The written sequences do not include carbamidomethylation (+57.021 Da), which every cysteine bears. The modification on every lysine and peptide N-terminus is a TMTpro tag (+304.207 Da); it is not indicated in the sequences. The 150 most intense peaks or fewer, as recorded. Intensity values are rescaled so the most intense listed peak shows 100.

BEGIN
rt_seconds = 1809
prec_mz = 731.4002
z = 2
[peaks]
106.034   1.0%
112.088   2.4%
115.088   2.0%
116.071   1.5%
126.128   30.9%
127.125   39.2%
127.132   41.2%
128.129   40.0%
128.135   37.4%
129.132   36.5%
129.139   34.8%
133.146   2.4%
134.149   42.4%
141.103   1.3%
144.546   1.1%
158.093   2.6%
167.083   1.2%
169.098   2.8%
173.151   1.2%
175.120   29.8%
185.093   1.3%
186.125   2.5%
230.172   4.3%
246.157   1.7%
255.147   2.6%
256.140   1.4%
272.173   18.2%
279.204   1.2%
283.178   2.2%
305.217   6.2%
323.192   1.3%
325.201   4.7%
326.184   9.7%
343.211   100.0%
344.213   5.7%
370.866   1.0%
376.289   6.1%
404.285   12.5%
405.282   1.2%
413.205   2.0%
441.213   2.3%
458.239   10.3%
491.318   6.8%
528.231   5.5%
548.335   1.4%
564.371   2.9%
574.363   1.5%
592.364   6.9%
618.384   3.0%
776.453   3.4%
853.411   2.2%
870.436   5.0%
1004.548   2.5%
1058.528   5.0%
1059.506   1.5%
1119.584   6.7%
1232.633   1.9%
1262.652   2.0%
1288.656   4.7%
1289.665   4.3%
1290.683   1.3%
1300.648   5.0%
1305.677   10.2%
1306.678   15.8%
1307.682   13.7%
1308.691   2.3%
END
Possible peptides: {"VSTPSLDDPAR": "very strong"}
PTMs: only the fixed ones
Chemical formula: C56[13C]7H105N15[15N]2O22
Calculated monoisotopic mass: 1460.7796 Da
Mass error: +4.3 ppm
Explained intensity: 82%
Protein: Phospholipid phosphatase-related protein type 3 (Plppr3, Q7TPB0)
Residues: 378-388
Organism: Mus musculus
Stretches of unproven order: P4-S5, L6-D7
Peak assignments: 175.120 [y1]; 246.157 [y2]; 343.211 [y3]; 458.239 [y4]; 870.436 [y8]; 404.285 [b1]; 491.318 [b2]; 592.364 [b3]; 776.453 [b5]; 1119.584 [b8]; 158.093 [y1-17]; 325.201 [y3-18]; 326.184 [y3-17]; 441.213 [y4-17]; 853.411 [y8-17]; 376.289 [a1]; 564.371 [a3]; 141.103 [int. PA-28]; 167.083 [int. PS-18]; 169.098 [int. PA]; 185.093 [int. PS]; 413.205 [int. PSLD]; 528.231 [int. PSLDD]; 112.088 [imm R-17]; 305.217 [tag ion]; 126.128 [tag reporter]; 127.125 [tag reporter]; 127.132 [tag reporter]; 128.129 [tag reporter]; 128.135 [tag reporter]; 129.132 [tag reporter]; 129.139 [tag reporter]; 133.146 [tag reporter]; 134.149 [tag reporter]; 344.213 [y3+i]

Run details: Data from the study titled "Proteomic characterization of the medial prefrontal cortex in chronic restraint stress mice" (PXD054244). Derived from Mus musculus. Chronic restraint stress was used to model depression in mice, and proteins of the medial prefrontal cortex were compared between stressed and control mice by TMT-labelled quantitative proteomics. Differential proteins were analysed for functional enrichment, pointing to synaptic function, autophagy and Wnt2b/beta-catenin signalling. Recorded for this sample: material: medial prefrontal cortex. Proteins were proteolysed with trypsin. The instrument used was Orbitrap Fusion Lumos.